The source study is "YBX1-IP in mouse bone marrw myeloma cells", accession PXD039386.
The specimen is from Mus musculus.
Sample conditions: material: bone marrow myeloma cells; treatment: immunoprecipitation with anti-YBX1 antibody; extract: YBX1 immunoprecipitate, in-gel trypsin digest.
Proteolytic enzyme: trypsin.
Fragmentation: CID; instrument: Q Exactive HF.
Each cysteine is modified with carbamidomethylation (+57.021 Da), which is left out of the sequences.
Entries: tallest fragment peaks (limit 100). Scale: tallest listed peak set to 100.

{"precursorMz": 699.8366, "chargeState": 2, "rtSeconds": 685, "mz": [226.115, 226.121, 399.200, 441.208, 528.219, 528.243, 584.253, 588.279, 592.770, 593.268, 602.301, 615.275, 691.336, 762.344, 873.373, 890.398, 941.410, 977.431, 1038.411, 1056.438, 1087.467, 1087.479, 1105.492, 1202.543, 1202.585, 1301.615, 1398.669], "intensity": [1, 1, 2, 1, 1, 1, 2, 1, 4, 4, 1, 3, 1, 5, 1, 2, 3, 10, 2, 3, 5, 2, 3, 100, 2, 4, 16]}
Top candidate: PVPQSQFSEHDK, probability 0.99
Mods: none
Theoretical neutral mass: 1397.6575 Da
Precursor error: +0.8 ppm
Matched intensity: 87%
Bond coverage: 9 of 11
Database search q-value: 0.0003
Organism: Mus musculus
Precursor neutral mass: 1397.659 Da
Order taken from the database: H10-K12
Matched peaks:
* 399.200 = y3
* 441.208 = internal PQSQ
* 528.243 = y4
* 588.279 = internal PQSQF
* 592.770 = y10-H2O++
* 593.268 = y10-NH3++
* 615.275 = y5
* 762.344 = y6
* 873.373 = y7-NH3
* 890.398 = y7
* 977.431 = y8
* 1087.479 = y9-H2O
* 1105.492 = y9
* 1202.543 = y10
* 1301.615 = y11
* 1398.669 = precursor